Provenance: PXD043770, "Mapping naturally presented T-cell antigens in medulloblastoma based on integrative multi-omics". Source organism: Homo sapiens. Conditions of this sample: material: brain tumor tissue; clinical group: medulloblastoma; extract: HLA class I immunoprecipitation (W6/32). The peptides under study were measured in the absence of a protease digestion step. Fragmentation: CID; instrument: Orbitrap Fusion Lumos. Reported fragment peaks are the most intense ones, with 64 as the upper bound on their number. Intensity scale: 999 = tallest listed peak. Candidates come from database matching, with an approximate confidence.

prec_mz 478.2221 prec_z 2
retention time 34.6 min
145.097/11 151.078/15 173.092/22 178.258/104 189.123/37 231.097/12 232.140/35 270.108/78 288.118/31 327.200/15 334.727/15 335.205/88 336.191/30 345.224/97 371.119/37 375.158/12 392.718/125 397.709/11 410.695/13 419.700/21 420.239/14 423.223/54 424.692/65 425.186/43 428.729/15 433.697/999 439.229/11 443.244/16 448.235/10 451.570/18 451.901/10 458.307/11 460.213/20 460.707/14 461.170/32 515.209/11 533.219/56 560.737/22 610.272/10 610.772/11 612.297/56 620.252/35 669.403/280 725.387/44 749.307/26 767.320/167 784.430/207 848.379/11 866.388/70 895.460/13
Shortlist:
1. TESSQSFVA - confident, 99%
Modifications: none
Molecular formula: C40H62N10O17
Share of listed intensity explained: 16%
Bonds covered: 5 of 8
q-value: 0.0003
Protein match: E3 ubiquitin-protein ligase Praja-2 (PJA2, O43164)
Protein's organism: Homo sapiens
Residues the ladder does not order: T1-E2, S3-Q5
Assignments: 189.123 -> y2; 231.097 -> b2; 336.191 -> y3; 423.223 -> y4; 515.209 -> b5-18; 533.219 -> b5; 620.252 -> b6; 749.307 -> b7-18; 767.320 -> b7; 848.379 -> b8-18; 866.388 -> b8
Further peaks fit a co-eluting peptide: ATDPNILGR, charge 2, m/z 478.76; its peaks: 173.092 -> b2; 232.140 -> y2; 288.118 -> b3; 345.224 -> y3; 458.307 -> y4; 612.297 -> b6; 669.403 -> y6; 725.387 -> b7; 784.430 -> y7